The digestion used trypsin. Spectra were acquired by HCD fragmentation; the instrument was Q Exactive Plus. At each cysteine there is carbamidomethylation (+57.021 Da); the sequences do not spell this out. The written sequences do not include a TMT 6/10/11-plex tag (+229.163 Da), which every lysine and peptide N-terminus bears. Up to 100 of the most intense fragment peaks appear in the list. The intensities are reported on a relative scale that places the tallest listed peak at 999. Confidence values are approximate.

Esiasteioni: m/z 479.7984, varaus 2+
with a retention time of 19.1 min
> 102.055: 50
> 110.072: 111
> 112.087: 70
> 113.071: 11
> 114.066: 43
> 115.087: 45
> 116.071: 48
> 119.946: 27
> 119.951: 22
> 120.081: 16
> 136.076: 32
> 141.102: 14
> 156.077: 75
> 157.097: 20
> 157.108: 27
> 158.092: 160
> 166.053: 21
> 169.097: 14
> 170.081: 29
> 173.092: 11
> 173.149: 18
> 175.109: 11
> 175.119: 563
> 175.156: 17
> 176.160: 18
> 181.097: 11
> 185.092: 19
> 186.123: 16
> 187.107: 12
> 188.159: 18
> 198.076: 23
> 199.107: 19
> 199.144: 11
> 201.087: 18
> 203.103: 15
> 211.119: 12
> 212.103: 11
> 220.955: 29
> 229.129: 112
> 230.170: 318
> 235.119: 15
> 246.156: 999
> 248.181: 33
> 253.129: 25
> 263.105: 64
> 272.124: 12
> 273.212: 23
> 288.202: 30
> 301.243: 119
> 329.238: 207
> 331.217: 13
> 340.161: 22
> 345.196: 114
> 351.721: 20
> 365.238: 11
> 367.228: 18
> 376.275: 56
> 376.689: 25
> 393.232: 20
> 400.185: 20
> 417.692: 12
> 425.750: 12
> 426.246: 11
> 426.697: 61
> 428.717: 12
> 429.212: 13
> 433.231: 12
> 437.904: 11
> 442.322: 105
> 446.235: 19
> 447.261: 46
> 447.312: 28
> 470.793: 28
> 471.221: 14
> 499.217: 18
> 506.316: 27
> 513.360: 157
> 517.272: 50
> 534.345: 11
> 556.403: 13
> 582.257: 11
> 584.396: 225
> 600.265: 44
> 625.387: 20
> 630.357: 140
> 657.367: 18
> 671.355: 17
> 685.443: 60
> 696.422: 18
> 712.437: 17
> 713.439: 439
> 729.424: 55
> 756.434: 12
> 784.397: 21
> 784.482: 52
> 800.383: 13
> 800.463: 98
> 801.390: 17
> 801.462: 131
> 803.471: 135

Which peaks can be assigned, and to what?
246.156	y2
175.119	y1
713.439	b5
230.170	cleaved tag
584.396	b4
329.238	b1
158.092	y1-17
513.360	b3
630.357	y6
301.243	a1
229.129	y2-17
442.322	b2
112.087	imm(R-17)
685.443	a5
784.482	b6
102.055	imm(E)
517.272	y5
470.793	precursor-18^2+
157.108	y1-18
446.235	y4
201.087	int. AE
556.403	a4
429.212	y4-17
272.124	int. AAE
173.092	int. AE-28

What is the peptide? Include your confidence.
VLAAEAR [99%]